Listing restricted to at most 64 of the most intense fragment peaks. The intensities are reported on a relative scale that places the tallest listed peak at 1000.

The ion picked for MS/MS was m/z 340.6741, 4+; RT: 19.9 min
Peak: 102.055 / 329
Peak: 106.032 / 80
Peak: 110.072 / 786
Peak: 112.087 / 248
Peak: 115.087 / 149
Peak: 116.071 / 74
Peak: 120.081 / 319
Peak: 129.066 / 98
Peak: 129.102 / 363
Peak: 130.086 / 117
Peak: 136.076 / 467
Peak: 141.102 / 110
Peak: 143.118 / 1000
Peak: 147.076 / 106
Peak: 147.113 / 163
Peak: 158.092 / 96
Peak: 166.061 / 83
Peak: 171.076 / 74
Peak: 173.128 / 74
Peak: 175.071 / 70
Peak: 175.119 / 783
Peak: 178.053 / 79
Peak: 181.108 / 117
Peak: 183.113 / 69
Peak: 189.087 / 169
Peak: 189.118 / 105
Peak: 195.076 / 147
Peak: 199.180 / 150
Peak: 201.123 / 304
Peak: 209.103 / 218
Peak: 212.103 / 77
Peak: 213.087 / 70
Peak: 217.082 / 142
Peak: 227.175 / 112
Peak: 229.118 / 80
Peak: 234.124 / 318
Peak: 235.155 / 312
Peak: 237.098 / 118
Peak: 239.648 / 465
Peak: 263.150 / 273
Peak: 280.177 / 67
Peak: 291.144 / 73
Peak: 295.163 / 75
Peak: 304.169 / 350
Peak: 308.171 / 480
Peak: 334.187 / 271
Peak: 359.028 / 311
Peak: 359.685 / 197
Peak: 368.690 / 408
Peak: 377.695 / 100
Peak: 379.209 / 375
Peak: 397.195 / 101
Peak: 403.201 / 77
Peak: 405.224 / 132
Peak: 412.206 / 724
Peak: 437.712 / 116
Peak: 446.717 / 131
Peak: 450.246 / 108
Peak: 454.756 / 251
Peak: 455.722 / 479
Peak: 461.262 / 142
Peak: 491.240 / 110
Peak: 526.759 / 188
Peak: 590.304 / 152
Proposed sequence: (cam)-IHAASSEEFRR
Assignment confidence: likely
Competing matches: IH(cam)AASSEEFRR [long shot]
These differ only in where the modification sits.
Measured neutral mass: 1358.667 Da
Fragment ions (best match): imm E at 102.06 | imm H at 110.07 | imm R-NH3 at 112.09 | imm F at 120.08 | a1 at 143.12 | internal-SS-CO at 147.08 | y1-NH3 at 158.09 | internal-SS at 175.07 | y1 at 175.12 | internal-HA-CO at 181.11 | internal-SE-CO at 189.09 | internal-HA at 209.10 | internal-SE at 217.08 | y3++ at 239.65 | a2 at 280.18 | y4-H2O++ at 295.16 | y4++ at 304.17 | b2 at 308.17 | y5-H2O++ at 359.69 | y5++ at 368.69 | b3 at 379.21 | y10+++ at 397.20 | y6-H2O++ at 403.20 | y6++ at 412.21 | y7-H2O++ at 446.72 | b4 at 450.25 | y7++ at 455.72 | y3-NH3 at 461.26 | y8++ at 491.24 | y9++ at 526.76 | y4-NH3 at 590.30

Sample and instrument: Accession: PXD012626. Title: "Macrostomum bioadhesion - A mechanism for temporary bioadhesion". The sample analysed here came from Macrostomum lignano. Proteins were cut into peptides with trypsin. Instrument: Q Exactive (fragmentation by HCD).